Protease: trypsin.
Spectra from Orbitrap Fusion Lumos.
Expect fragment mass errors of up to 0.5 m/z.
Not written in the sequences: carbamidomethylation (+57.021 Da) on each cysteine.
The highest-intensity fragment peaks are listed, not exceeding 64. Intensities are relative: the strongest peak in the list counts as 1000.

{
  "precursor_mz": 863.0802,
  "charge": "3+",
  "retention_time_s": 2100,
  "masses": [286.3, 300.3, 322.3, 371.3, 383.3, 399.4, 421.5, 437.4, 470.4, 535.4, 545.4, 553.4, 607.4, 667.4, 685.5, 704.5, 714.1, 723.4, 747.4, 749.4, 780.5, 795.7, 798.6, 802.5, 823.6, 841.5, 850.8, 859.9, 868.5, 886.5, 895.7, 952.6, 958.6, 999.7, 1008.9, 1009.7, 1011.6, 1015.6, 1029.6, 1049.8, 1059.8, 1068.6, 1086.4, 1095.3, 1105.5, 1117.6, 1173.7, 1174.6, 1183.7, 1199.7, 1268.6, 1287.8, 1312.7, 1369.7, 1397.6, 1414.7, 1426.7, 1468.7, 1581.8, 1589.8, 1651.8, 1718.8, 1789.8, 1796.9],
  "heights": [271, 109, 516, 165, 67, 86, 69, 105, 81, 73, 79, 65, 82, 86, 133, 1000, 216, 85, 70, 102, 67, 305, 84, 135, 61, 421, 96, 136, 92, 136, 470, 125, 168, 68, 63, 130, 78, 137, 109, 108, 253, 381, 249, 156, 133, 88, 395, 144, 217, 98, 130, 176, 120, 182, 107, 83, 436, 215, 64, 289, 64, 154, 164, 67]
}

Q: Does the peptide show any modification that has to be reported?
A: No reportable modification.

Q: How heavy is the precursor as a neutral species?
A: Take the m/z, subtract 1.00728, multiply what remains by 3, and you get 2586.219 Da.

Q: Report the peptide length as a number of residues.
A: Number of residues: 25.

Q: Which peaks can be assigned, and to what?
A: 322.3 y(2) +FR, 437.4 y(3) +D, 607.4 y(5) +AV, 704.5 y(6) +P, 841.5 y(7) +H, 421.5 y(7)^2, 1011.6 y(9) +GI, 1068.6 y(10) +G, 1183.7 y(11) +D, 1312.7 y(12) +E, 1369.7 y(13) +G, 1426.7 y(14) +G, 714.1 y(14)^2, 1589.8 y(15) +Y, 795.7 y(15)^2, 1718.8 y(16) +E, 859.9 y(16)^2, 1789.8 y(17) +A, 895.7 y(17)^2, 1008.9 y(19)^2 +NI, 1059.8 y(20)^2 +T, 1095.3 y(21)^2 +A, 286.3 b(3) +VAD, 399.4 b(4) +L, 470.4 b(5) +A, 798.6 b(8) +TNI, 823.6 y(7)-18, 886.5 y(17)-18^2, 553.4 b(6)-18, 667.4 b(7)-18, 371.3 a(4), 685.5 y(13)^2 or b(7)

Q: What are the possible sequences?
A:
1) VADLATNIAEYGGEDGGIHPAVDFR - high, 90%

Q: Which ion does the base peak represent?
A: The annotation at m/z 704.5 is y(6), which stands for the last 6 residues (PAVDFR), charge 1+.